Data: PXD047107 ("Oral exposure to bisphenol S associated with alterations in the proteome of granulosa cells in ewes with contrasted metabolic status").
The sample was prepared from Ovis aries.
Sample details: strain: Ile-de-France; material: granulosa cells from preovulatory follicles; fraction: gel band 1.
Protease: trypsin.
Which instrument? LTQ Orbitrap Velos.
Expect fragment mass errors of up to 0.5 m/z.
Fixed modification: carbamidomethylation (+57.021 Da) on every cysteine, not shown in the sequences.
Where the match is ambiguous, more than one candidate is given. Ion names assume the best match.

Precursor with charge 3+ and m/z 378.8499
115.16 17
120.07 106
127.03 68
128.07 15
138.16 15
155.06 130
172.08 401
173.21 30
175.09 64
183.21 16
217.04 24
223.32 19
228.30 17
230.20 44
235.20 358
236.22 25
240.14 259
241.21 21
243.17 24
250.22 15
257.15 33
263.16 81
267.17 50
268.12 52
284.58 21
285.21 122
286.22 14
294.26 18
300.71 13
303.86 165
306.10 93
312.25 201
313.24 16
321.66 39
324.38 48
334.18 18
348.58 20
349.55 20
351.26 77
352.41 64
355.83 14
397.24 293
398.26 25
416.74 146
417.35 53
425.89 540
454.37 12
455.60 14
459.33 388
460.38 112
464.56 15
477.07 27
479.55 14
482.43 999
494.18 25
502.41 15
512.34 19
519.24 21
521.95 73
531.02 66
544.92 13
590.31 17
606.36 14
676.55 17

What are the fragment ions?
482.43 y7^2, 425.89 y6^2, 172.08 b2, 459.33 y3, 397.24 b4-NH3, 312.25 y2, 303.86 y4^2, 416.74 y6-H2O^2, 155.06 b2-NH3, 285.21 b3, 460.38 y3 iso1, 120.07 immonium F, 175.09 y1, 267.17 b3-H2O, 230.20 y3^2, 398.26 b4-NH3 iso1

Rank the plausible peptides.
1) GNLEDFFHR (99%)

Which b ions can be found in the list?
b2 and b3.